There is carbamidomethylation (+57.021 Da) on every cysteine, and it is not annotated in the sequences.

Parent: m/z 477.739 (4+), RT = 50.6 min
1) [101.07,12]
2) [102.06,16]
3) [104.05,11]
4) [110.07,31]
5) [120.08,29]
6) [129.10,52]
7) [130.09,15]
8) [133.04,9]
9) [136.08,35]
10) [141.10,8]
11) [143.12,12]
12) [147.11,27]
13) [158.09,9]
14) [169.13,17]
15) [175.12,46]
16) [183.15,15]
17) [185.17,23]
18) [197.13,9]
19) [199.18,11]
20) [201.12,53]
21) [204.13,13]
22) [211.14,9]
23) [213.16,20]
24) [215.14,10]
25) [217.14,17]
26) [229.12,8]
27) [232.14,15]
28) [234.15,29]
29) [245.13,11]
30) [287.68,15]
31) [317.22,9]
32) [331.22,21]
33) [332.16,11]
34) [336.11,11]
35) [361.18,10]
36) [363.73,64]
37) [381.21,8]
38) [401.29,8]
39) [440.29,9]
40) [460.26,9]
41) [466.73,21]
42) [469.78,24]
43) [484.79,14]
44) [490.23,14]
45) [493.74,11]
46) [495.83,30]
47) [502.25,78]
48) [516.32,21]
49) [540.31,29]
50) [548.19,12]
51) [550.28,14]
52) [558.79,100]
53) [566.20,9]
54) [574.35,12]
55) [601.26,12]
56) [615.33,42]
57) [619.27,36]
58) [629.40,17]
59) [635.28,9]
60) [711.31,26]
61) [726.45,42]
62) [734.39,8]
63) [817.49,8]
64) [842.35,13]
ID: M[+15.9949]GMETLLLANEDKDRR, probability 0.50 or MGM[+15.9949]ETLLLANEDKDRR, probability 0.45
Same sequence; the site is what is uncertain.
Protein: Liprin-beta-2 (PPFIBP2, Q8ND30)
Residues: 284-299
Protein's organism: Homo sapiens
Neutral mass: 1906.927 Da
Marked peaks under the best match:
mz,ion
102.06,imm E
104.05,imm M
158.09,y1-17
175.12,y1
287.68,y4^2+
331.22,y2
336.11,b3
466.73,y7^2+
493.74,y8-17^2+
502.25,y8^2+
548.19,b5-18
550.28,y9-17^2+
558.79,y9^2+
566.20,b5
615.33,y10^2+

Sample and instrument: The biological source of the sample is Homo sapiens. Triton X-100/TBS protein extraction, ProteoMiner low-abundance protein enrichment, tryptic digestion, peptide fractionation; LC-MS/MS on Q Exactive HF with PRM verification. Sample conditions: material: bladder tissue; method: LC-MS/MS, Q Exactive HF. Digestion: trypsin. Fragmentation by HCD.